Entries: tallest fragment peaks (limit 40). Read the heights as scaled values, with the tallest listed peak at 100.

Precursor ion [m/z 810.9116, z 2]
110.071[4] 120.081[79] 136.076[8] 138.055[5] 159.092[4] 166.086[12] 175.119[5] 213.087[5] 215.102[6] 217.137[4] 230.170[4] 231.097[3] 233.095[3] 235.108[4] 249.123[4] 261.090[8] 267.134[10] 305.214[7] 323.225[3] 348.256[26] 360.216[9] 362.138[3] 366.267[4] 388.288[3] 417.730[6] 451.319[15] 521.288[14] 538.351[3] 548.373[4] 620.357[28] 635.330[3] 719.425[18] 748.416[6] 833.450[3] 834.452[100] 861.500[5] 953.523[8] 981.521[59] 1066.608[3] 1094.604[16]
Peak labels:
y1 +F: 166.09
y2 +T: 267.13
b2 +[TMTpro]-TD: 521.29
b3 +V: 620.36
b4 +V: 719.43
b5 +D: 834.45
b6 +F: 981.52
b7 +L: 1094.60
y2-H2O: 249.12
a6: 953.52
a7: 1066.61
int ET-H2O: 213.09
int DV: 215.10
int ET: 231.10
int ME-CO: 233.10
int ME: 261.09
int MET: 362.14
immonium F: 120.08
cleaved tag: 305.21
Call: [TMTpro]-TDVVDFLMETF [secure]
PTMs: a TMTpro tag on the N-terminus; Mass error: +0.6 ppm; Precursor neutral mass: 1619.809 Da; Cleavage: one end was not made by the enzyme; Residues whose order the peaks leave open: T1-D2, M8-E9

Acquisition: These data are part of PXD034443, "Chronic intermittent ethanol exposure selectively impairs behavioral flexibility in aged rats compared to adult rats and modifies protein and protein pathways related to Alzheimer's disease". The analysed material came from Rattus norvegicus. Conditions of this sample: material: hippocampus; time: young adult (8 weeks old at start); tmt mix: ethanol gavage and water gavage rats; fraction: 24. enzyme=trypsin. Instrument of acquisition: Q Exactive HF.